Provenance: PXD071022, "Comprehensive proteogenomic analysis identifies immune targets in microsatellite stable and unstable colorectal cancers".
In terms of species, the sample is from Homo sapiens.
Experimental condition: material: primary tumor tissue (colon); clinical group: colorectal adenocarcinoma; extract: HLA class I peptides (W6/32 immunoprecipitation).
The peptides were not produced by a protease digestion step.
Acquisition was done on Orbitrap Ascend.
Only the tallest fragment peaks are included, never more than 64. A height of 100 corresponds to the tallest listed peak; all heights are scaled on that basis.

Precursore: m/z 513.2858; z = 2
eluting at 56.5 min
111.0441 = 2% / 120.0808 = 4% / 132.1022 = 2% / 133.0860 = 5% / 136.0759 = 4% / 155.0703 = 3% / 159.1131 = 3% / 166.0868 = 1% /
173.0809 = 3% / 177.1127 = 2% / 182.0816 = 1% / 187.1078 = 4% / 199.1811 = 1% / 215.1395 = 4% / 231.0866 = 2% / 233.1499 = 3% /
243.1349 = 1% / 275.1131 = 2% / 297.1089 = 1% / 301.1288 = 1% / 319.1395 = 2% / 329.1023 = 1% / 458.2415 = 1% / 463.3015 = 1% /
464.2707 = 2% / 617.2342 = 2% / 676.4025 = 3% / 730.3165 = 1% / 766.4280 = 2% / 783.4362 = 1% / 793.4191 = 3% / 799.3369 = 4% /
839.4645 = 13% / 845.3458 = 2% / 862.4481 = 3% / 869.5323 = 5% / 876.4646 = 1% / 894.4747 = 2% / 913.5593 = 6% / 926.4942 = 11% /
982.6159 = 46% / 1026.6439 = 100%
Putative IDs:
* VSYTRSVTL, 99%
Molecular formula: C45H76N12O15
Matched intensity: 20%
From protein: IgGFc-binding protein (FCGBP, Q9Y6R7)
Protein's organism: Homo sapiens
Precursor neutral mass: 1024.557 Da
Order not fixed by the main ion series: T4-V7
Identified fragments:
111.0441 = 2% (?) / 120.0808 = 4% (?) / 132.1022 = 2% (y1) / 133.0860 = 5% (?) / 136.0759 = 4% (immonium Y) / 155.0703 = 3% (?) / 159.1131 = 3% (a2) / 166.0868 = 1% (?) /
173.0809 = 3% (?) / 177.1127 = 2% (?) / 182.0816 = 1% (?) / 187.1078 = 4% (b2) / 199.1811 = 1% (?) / 215.1395 = 4% (y2-H2O) / 231.0866 = 2% (?) / 233.1499 = 3% (y2) /
243.1349 = 1% (?) / 275.1131 = 2% (?) / 297.1089 = 1% (?) / 301.1288 = 1% (?) / 319.1395 = 2% (?) / 329.1023 = 1% (?) / 458.2415 = 1% (?) / 463.3015 = 1% (?) /
464.2707 = 2% (?) / 617.2342 = 2% (?) / 676.4025 = 3% (y6) / 730.3165 = 1% (?) / 766.4280 = 2% (?) / 783.4362 = 1% (?) / 793.4191 = 3% (b7) / 799.3369 = 4% (?) /
839.4645 = 13% (y7) / 845.3458 = 2% (?) / 862.4481 = 3% (?) / 869.5323 = 5% (?) / 876.4646 = 1% (b8-H2O) / 894.4747 = 2% (b8) / 913.5593 = 6% (?) / 926.4942 = 11% (y8) /
982.6159 = 46% (?) / 1026.6439 = 100% (?)